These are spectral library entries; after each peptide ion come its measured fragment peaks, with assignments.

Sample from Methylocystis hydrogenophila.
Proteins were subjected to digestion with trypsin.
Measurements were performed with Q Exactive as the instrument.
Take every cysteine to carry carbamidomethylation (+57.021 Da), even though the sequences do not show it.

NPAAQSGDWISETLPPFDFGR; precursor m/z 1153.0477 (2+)
(195.077 4) <b2-17>
(212.103 16) <b2>
(265.129 5) <b3-18>
(266.112 6) <b3-17>
(283.140 10) <b3>
(337.151 6) <b4-17>
(354.177 9) <b4>
(368.193 4) <int(PAAQ)>
(371.203 3)
(379.208 17) <y3>
(465.210 4) <b5-17>
(482.234 6) <b5>
(494.234 5) <y4>
(569.266 4) <b6>
(573.344 3)
(627.269 3)
(738.355 9) <y6>
(741.315 6) <b8>
(818.384 4) <y7-17>
(835.409 100) <y7>
(927.400 6) <b9>
(948.494 8) <y8>
(1023.450 3) <b10-17>
(1040.474 6) <b10>
(1049.543 8) <y9>
(1178.594 6) <y10>
(1265.617 23) <y11>
(1339.595 3) <b13-18>
(1378.701 10) <y12>
(1453.672 3) <b14-17>
(1564.781 9) <y13>
(1679.822 3) <y14>
(1736.833 11) <y15>
(1823.858 14) <y16>
(1934.927 4)
(1935.907 4)
(1951.938 5) <y17>
(1952.910 6)
(2022.967 7) <y18>
(2024.925 4)
Confidence: very high, 99%

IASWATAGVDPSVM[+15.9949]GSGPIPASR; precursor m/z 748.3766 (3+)
(159.092 16) <immonium W>
(175.119 13) <y1>
(183.149 8)
(185.092 7) <int(PS)>
(185.129 10) <b2>
(187.144 8)
(205.064 9) <int(M[+15.9949]G)>
(262.151 6) <y2>
(274.118 8) <int(SW)>
(282.108 9)
(288.203 7)
(299.170 8)
(413.217 8) <y4-17>
(416.194 9) <int(ASWA)>
(430.241 100) <y4>
(499.231 8)
(570.269 8)
(604.325 6) <y13-64^2+>
(612.318 8) <b6-18>
(627.324 7) <y13-18^2+>
(636.324 25) <y13^2+>
(640.378 35) <y6>
(683.352 9) <b7-18>
(696.289 8)
(697.400 45) <y7>
(726.294 7)
(740.375 7) <b8-18>
(784.430 20) <y8>
(790.467 6)
(839.447 8) <b9-18>
(841.452 70) <y9>
(857.457 9) <b9>
(924.491 23) <y10-64>
(954.462 7) <b10-18>
(972.482 10) <b10>
(988.488 44) <y10>
(1087.550 6) <y11>
(1138.559 8) <b12-18>
(1213.561 7)
(1271.642 9) <y13>
Confidence: very high, 99%

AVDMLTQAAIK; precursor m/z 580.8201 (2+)
(84.081 4) <immonium K-17>
(86.097 12) <immonium L/I>
(101.071 3) <immonium Q>
(104.053 4) <immonium M>
(129.102 5) <y1-18>
(130.086 6) <y1-17>
(136.076 4)
(143.118 100) <a2>
(147.113 8) <y1>
(155.082 3)
(171.076 3)
(171.113 40) <b2>
(215.103 3) <int(VD)>
(217.137 3)
(219.080 10) <int(DM-28)>
(230.113 3) <int(TQ)>
(247.074 9) <int(DM)>
(260.196 4) <y2>
(286.140 45) <b3>
(301.150 3) <int(TQA)>
(331.233 7) <y3>
(341.182 7)
(360.159 5) <int(DML)>
(372.190 6) <int(TQAA)>
(402.271 8) <y4>
(417.181 5) <b4>
(431.195 3)
(481.213 4)
(485.276 5)
(530.330 7) <y5>
(587.327 3)
(631.377 37) <y6>
(660.298 5)
(668.407 3)
(716.374 4)
(731.340 7)
(744.461 27) <y7>
(781.491 3)
(875.499 13) <y8>
(990.528 54) <y9>
Confidence: very high, 99%